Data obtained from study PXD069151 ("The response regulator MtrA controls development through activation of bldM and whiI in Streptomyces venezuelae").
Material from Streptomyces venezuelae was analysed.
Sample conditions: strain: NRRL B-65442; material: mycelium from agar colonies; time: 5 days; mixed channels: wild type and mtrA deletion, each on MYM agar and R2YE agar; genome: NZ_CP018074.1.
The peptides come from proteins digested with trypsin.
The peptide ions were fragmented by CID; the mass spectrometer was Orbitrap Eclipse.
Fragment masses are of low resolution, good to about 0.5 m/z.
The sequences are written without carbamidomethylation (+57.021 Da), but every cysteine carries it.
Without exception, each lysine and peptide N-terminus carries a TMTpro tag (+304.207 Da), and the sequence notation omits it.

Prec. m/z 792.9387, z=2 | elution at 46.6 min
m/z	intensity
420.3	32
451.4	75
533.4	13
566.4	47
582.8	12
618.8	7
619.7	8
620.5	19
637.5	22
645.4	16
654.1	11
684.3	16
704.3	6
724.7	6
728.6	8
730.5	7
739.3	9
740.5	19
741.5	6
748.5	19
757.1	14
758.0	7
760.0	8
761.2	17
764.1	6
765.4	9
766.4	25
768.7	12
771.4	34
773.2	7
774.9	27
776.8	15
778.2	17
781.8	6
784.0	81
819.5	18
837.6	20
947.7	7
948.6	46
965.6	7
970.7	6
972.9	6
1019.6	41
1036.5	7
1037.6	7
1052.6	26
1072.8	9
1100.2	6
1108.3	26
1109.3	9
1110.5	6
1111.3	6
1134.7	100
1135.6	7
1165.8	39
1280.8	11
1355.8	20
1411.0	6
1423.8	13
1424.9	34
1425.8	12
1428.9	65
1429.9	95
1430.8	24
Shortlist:
- DISQAEADK	near certain
Theoretical neutral mass: 1583.8652 Da
Error: -1.5 ppm
Bond coverage: 8 of 8
From protein: Penicillin-binding protein (DEJ46_21460, A0A5P2AT16)
Residues: 266-274
Explained peaks: 420.3 b1, 451.4 y1, 533.4 b2, 566.4 y2, 620.5 b3, 637.5 y3, 730.5 b4-H2O, 748.5 b4, 766.4 y4, 784.0 p-H2O(2+), 819.5 b5, 837.6 y5, 947.7 y6-H2O, 948.6 b6, 965.6 y6, 1019.6 b7, 1052.6 y7, 1134.7 b8, 1135.6 b8+i, 1165.8 y8